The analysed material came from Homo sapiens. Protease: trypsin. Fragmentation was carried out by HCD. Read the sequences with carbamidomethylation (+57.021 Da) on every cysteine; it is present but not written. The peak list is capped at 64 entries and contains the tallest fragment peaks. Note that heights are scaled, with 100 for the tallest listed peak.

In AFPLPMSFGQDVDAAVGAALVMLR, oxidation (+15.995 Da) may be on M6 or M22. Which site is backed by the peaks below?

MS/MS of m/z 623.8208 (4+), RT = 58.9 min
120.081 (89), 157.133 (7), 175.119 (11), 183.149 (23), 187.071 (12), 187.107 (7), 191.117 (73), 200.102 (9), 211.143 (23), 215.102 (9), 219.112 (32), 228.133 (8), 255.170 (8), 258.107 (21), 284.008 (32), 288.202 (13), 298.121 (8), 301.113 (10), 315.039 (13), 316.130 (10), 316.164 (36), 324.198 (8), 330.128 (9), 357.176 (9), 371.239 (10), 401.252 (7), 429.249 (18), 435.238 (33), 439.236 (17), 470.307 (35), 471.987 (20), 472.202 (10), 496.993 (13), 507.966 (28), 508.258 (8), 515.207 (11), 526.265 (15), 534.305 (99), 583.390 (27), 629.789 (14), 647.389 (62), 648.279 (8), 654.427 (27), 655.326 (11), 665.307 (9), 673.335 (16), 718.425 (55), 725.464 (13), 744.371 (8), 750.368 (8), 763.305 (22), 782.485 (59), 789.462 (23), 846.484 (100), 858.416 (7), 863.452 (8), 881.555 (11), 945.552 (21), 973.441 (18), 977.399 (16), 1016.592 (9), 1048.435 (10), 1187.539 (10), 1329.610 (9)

The modification is assigned to M22: AFPLPMSFGQDVDAAVGAALVM(+15.99)LR. Fits M22, not M6: y4 at 534.305, y5 at 647.389 and y8 at 846.484.

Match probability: 99%
What each peak is:
120.081: F immonium
175.119: y1
183.149: internal PL-CO
187.071: internal DA
187.107: internal DV-CO
191.117: a2
200.102: internal GAA
211.143: internal PL
215.102: internal DV
219.112: b2
228.133: internal AVG
258.107: internal DAA
288.202: y2
298.121: internal PMS-H2O
301.113: internal GQD
316.130: internal PMS
316.164: b3
324.198: y5++
330.128: internal DVD
357.176: internal VDAA
371.239: y3-CH4SO
401.252: a4
429.249: b4
435.238: y3
439.236: internal PLPM
470.307: y4-CH4SO
526.265: internal PLPMS
534.305: y4
583.390: y5-CH4SO
647.389: y5
648.279: internal PMSFGQ
654.427: y6-CH4SO
673.335: internal PLPMSF
718.425: y6
725.464: y7-CH4SO
744.371: b7
782.485: y8-CH4SO
789.462: y7
846.484: y8
881.555: y9-CH4SO
945.552: y9
1016.592: y10